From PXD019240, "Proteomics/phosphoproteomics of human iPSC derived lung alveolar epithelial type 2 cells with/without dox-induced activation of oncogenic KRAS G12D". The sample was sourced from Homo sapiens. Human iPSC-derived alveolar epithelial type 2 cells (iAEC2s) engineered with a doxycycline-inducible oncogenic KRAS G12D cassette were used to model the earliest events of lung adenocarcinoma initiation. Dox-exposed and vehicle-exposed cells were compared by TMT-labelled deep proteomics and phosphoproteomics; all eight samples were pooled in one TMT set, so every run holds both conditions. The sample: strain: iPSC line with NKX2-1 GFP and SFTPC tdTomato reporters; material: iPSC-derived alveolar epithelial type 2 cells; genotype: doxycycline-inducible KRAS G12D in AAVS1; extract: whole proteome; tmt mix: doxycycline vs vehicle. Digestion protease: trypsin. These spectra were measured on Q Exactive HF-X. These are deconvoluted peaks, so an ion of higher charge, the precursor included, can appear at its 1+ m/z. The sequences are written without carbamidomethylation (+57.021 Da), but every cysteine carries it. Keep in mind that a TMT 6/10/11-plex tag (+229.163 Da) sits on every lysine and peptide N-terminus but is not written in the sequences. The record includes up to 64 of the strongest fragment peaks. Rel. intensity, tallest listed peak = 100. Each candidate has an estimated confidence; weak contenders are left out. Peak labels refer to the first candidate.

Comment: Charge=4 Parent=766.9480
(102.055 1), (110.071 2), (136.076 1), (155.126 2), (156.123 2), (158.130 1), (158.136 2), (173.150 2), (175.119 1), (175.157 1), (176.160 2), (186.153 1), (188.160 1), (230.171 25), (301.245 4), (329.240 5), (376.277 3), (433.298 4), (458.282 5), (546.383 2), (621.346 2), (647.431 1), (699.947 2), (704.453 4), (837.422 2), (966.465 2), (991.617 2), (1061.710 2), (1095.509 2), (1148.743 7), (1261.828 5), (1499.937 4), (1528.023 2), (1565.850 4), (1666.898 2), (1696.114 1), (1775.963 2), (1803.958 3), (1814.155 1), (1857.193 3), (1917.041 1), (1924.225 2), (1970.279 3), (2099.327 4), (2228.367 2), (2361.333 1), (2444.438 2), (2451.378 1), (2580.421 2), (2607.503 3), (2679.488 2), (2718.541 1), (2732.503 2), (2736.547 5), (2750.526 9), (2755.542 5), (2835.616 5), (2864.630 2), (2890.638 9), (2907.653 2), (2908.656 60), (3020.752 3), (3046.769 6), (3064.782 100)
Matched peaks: 102.055: imm. E, 110.071: imm. H, 136.076: imm. Y, 230.171: whole tag, 301.245: a1, 329.240: b1, 376.277: y1, 433.298: y2, 458.282: b2, 546.383: y3, 621.346: b3, 647.431: y4, 699.947: y9²⁺, 704.453: y5, 837.422: b5, 966.465: b6, 1061.710: y6, 1095.509: b7, 1148.743: y7, 1261.828: y8, 1499.937: y10, 1565.850: b9, 1666.898: b10, 1775.963: a11, 1803.958: b11, 1857.193: y11, 1917.041: b12, 1970.279: y12, 2099.327: y13, 2228.367: y14, 2361.333: b14, 2444.438: y16, 2607.503: y17, 2718.541: y18-H2O, 2736.547: y18, 3064.782: precursor
First choice: VEYSEEELKTHISKGTLGK 0.99
Formula: C126[13C]16H234N28[15N]4O41 | Monoisotopic mass: 3063.7627 Da | Bonds covered: 17 of 18 | From protein: X-ray repair cross-complementing protein 6 (XRCC6, P12956) | Position in protein: 557-575 | Observed mass: 3063.763 Da | Order not shown by the fragments: S4-E5